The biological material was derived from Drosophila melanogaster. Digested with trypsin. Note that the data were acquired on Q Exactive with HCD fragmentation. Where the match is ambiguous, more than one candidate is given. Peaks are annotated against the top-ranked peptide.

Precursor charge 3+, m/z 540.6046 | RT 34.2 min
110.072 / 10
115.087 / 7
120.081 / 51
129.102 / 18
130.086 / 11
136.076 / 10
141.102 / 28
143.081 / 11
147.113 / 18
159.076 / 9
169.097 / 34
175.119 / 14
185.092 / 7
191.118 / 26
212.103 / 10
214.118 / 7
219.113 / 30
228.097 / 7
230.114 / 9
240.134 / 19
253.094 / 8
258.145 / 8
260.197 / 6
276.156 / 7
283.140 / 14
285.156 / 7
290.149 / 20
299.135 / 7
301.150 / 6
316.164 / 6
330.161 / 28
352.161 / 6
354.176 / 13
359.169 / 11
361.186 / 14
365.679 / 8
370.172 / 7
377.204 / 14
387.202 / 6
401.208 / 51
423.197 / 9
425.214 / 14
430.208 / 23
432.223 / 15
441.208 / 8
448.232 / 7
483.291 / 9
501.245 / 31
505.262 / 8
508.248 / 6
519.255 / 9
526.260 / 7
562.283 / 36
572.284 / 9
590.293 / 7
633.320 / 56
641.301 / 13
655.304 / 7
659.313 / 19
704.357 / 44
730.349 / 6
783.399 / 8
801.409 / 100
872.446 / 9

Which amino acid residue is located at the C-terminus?
Lysine [K].

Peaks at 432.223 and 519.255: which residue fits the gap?
Measured gap 87.032 versus residue mass 87.032: a match to serine (S).

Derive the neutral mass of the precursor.
1618.792 Da, where the mass equals 3 times (m/z − 1.00728).

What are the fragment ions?
147.113 is y1 +K; 276.156 is y2 +E; 377.204 is y3 +T; 505.262 is y5 +GA; 562.283 is y6 +G; 633.320 is y7 +A; 704.357 is y8 +A; 801.409 is y9 +P; 401.208 is y9²⁺; 872.446 is y10 +A; 219.113 is b2 +FA; 290.149 is b3 +A; 361.186 is b4 +A; 432.223 is b5 +A; 519.255 is b6 +S; 590.293 is b7 +A; 129.102 is y1-H2O; 130.086 is y1-NH3; 258.145 is y2-H2O; 783.399 is y9-H2O; 501.245 is b6-H2O; 572.284 is b7-H2O; 659.313 is b8-H2O; 730.349 is b9-H2O; 191.118 is a2; 115.087 is AA-CO internal; 141.102 is AP-CO internal; 143.081 is AA internal; 159.076 is AS internal; 169.097 is AP internal; 212.103 is AAS-H2O internal; 214.118 is AAA internal; 230.114 is AAS internal; 240.134 is AAP internal; 285.156 is AAAA internal; 301.150 is AAAS internal; 354.176 is PAAGG internal; 425.214 is PAAGGA internal; 120.081 is F immonium

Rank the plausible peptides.
FAAAASASAAPAAGGATEK
Confidence: almost certain